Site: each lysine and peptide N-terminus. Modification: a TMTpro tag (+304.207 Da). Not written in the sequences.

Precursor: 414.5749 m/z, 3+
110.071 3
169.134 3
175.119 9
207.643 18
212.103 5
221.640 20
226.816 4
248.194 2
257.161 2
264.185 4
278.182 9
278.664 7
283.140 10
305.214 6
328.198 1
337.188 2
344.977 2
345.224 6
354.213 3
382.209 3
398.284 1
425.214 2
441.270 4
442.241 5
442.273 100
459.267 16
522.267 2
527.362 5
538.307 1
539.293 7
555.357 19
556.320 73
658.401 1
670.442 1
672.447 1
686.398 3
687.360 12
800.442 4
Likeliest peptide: HLMPNAVR (prob. 99%)
Modified residues: only the fixed ones | Formula: C48[13C]7H93N15[15N]2O13S | Calculated mass: 1240.7035 Da | Error: -0.5 ppm | Explained intensity: 87% | Bond coverage: 6 of 7 | From protein: DUF4403 family protein (Bd2538, Q6MK73) | Position in protein: 37-44 | Organism: Bdellovibrio bacteriovorus | Residues the ladder does not order: A6-V7
Annotation:
442.27,b1
556.32,y5
221.64,b1²⁺
555.36,b2
459.27,y4
687.36,y6
283.14,int PNA
175.12,y1
278.18,b2²⁺
539.29,y5-NH3
278.66,y5²⁺
305.21,tag ion
345.22,y3
212.10,int PN
527.36,a2
442.24,y4-NH3
800.44,y7
686.40,b3
110.07,imm. H
382.21,int PNAV
257.16,y2-NH3
328.20,y3-NH3
658.40,a3

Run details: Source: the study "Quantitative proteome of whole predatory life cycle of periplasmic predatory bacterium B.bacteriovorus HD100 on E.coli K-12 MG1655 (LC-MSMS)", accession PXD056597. This one is from Bdellovibrio bacteriovorus HD100. Sample conditions: strain: HD100 and K-12 MG1655; material: cell pellet; genotype: wild type; medium: Ca/HEPES buffer. The protease used was trypsin. Measured on Orbitrap Fusion Lumos.